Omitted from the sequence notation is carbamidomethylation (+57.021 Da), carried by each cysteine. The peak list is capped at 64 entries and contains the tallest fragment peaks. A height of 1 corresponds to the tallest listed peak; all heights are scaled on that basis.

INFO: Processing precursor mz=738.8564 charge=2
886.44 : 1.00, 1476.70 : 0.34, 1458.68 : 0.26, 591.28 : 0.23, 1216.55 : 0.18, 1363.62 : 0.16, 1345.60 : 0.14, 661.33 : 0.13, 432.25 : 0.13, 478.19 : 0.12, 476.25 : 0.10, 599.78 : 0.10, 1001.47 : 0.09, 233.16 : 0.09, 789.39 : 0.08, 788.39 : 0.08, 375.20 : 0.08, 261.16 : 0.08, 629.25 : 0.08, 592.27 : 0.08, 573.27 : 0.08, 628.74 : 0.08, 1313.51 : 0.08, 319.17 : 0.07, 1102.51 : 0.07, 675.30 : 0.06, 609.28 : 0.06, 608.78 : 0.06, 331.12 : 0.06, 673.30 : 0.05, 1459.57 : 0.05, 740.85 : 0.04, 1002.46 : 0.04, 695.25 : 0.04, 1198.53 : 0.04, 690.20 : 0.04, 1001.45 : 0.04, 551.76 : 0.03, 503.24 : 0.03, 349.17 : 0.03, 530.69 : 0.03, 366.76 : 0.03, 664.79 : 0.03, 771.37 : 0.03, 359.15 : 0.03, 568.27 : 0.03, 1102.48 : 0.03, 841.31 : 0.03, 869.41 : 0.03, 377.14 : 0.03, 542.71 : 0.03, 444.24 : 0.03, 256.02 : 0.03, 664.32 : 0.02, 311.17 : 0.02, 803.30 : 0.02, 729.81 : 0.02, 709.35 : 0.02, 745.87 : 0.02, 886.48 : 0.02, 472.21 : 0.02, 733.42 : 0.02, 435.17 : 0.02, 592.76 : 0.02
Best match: IFNTDPQNDLSGR [very high, 99%]
PTMs: none
Elemental formula: C62H97N19O23
Calculated monoisotopic mass: 1475.7005 Da
Intensity explained: 70%
Backbone bonds with an ion: 9 of 12
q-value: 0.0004
Protein match: TonB-dependent receptor (CCNA_01042, A0A0H3C705)
Residues: 288-300
Precursor neutral mass: 1475.698 Da
Termini: one end was not made by the enzyme
Fragment annotation:
ion	m/z
y3	319.17
y4	432.25
y6	661.33
y7	789.39
y8	886.44
y9	1001.47
y10	1102.51
y10 2+	551.76
y11	1216.55
y11 2+	608.78
y12	1363.62
b2	261.16
b3	375.20
b4	476.25
b5	591.28
y7-H2O	771.37
y8-NH3	869.41
y11-H2O	1198.53
y11-H2O 2+	599.78
y12-H2O	1345.60
y12-H2O 2+	673.30
b5-H2O	573.27
a2	233.16
precursor	1476.70
internal NTD	331.12
internal FNTD	478.19
internal PQNDL	568.27
y11 2+ isotope	609.28

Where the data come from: Sample origin: Caulobacter vibrioides NA1000. The sample: strain: NA1000; material: whole cells. Digested with trypsin. MS/MS acquired on timsTOF Pro.